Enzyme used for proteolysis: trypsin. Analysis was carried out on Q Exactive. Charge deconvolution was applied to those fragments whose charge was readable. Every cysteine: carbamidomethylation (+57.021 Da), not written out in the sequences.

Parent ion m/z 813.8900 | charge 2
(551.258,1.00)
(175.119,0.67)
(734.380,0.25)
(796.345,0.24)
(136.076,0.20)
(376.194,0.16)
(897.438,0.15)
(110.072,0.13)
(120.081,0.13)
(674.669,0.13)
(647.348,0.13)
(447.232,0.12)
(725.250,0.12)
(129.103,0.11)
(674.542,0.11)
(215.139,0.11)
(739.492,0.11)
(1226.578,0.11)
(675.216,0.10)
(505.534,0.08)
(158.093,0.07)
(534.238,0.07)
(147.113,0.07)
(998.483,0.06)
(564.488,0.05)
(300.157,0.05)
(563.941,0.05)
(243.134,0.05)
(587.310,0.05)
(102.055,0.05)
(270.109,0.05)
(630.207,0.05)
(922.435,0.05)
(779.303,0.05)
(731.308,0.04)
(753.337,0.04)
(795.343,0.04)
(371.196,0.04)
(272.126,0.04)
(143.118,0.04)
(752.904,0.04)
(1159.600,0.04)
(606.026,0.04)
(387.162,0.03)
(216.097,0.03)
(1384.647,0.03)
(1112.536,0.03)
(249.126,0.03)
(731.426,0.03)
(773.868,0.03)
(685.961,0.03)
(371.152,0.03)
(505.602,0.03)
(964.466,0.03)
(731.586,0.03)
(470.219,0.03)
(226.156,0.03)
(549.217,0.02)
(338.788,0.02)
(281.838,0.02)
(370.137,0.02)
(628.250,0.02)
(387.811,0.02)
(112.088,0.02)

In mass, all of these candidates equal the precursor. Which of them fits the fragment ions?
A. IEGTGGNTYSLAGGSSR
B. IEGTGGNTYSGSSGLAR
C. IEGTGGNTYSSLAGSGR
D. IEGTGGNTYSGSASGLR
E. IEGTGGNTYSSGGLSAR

C; IEGTGGNTYSSLAGSGR. The b and y ions that match come to 10 for A, 10 for B, 12 for C, 10 for D and 10 for E.

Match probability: 0.99
Fragment ions: E immonium at 102.055, R-NH3 immonium at 112.088, Y immonium at 136.076, y1-NH3 at 158.093, y1 at 175.119, a2 at 215.139, internal GTG at 216.097, b2 at 243.134, b3 at 300.157, y4 at 376.194, y5 at 447.232, y7 at 647.348, y8 at 734.380, y9 at 897.438, y10 at 998.483, y11 at 1112.536, y13 at 1226.578, y15 at 1384.647